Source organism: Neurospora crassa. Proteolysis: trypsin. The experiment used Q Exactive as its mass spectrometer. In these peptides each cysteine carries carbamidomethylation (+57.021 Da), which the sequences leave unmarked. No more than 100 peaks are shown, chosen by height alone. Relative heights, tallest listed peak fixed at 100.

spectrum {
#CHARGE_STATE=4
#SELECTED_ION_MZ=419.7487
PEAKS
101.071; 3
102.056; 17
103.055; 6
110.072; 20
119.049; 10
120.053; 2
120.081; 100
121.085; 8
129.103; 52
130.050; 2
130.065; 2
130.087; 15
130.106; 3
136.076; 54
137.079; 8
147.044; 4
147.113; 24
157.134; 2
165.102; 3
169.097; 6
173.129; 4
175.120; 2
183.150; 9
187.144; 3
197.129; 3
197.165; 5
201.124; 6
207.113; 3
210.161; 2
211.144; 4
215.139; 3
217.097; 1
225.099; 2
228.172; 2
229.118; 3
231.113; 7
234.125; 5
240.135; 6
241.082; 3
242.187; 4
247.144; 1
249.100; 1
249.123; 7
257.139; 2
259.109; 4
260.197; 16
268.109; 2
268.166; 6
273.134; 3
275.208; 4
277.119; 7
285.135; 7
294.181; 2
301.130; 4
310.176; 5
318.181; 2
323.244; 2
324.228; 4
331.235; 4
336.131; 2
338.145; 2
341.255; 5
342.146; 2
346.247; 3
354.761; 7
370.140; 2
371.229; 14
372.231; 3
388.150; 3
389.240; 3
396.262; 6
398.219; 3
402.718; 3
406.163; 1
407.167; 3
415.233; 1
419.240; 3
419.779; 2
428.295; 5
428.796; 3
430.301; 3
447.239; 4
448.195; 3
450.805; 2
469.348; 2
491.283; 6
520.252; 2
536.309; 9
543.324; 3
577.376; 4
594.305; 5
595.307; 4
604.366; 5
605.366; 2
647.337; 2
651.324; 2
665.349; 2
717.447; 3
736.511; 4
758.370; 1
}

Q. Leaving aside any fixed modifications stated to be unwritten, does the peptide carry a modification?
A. No, there is none to report.

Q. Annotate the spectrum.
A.
101.071,imm(Q)
102.056,imm(E)
120.081,imm(F)
121.085,imm(F) iso1
129.103,y1-H2O
130.087,y1-NH3
147.113,y1
210.161,b2-H2O
211.144,b2-NH3
228.172,b2
242.187,y2-H2O
260.197,y2
268.166,internal-PAV
318.181,internal-AVF
323.244,b3-H2O
324.228,b3-NH3
341.255,b3
371.229,y3-H2O
372.231,y3-H2O iso1
388.150,internal-EFE-H2O
389.240,y3
396.262,internal-KPAV
406.163,internal-EFE
415.233,internal-PAVF
469.348,b4
536.309,y4
647.337,y5-H2O
665.349,y5
736.511,b7

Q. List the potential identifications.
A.
1. KVLKPAVFQEFELK, 99%

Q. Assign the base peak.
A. The peak at m/z 120.081 is the ion imm(F), which here means the immonium ion of phenylalanine.

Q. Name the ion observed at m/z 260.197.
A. m/z 260.197: y2, the last 2 residues (LK), charge 1+.

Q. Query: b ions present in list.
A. b2, b3, b4 and b7.

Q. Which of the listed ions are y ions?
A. y1, y2, y3, y4 and y5.